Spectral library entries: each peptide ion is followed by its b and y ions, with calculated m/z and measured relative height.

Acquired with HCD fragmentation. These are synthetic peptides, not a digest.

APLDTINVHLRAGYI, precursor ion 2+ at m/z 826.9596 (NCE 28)
[
169.097 [350] (b2)
282.181 [130] (b3)
397.208 [420] (b4)
498.256 [170] (b5)
578.335 [80] (y10(2+))
579.325 [519] (y5)
611.340 [170] (b6)
615.851 [160] (b11(2+))
628.859 [230] (y11(2+))
651.370 [180] (b12(2+))
679.881 [250] (b13(2+))
686.373 [300] (y12(2+))
692.409 [480] (y6)
725.383 [200] (b7)
742.915 [210] (y13(2+))
761.412 [539] (b14(2+))
791.441 [839] (y14(2+))
824.451 [260] (b8)
829.468 [999] (y7)
928.536 [350] (y8)
961.510 [130] (b9)
1042.579 [889] (y9)
1074.594 [180] (b10)
1155.663 [390] (y10)
1256.711 [300] (y11)
1371.738 [330] (y12)
1484.822 [260] (y13)
]

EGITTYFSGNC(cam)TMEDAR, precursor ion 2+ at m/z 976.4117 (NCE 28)
[
175.119 [90] (y1)
187.071 [50] (b2)
246.156 [230] (y2)
300.155 [90] (b3)
361.183 [100] (y3)
401.203 [90] (b4)
490.226 [50] (y4)
502.251 [40] (b5)
621.266 [50] (y5)
644.258 [40] (y11(2+))
665.314 [50] (b6)
722.314 [90] (y6)
725.790 [30] (y12(2+))
826.838 [40] (y14(2+))
882.344 [100] (y7)
996.387 [140] (y8)
1053.409 [569] (y9)
1140.441 [999] (y10)
1287.509 [869] (y11)
1450.573 [460] (y12)
1551.620 [140] (y13)
1652.668 [90] (y14)
]

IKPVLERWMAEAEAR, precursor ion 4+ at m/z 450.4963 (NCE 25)
[
175.119 [160] (y1)
188.103 [10] (y3(2+))
223.622 [120] (y4(2+))
242.186 [250] (b2)
246.156 [579] (y2)
276.199 [10] (b5(2+))
341.543 [10] (b8(3+))
375.199 [629] (y3)
385.223 [10] (b9(3+))
408.902 [40] (b10(3+))
418.771 [20] (b7(2+))
438.307 [30] (b4)
446.236 [999] (y4)
451.916 [20] (b11(3+))
511.811 [60] (b8(2+))
519.933 [220] (y13(3+))
560.272 [40] (y9(2+))
562.631 [60] (y14(3+))
575.278 [500] (y5)
577.331 [410] (b9(2+))
612.850 [480] (b10(2+))
624.793 [210] (y10(2+))
646.315 [160] (y6)
677.371 [290] (b11(2+))
681.335 [180] (y11(2+))
712.890 [40] (b12(2+))
730.869 [60] (y12(2+))
779.396 [30] (y13(2+))
]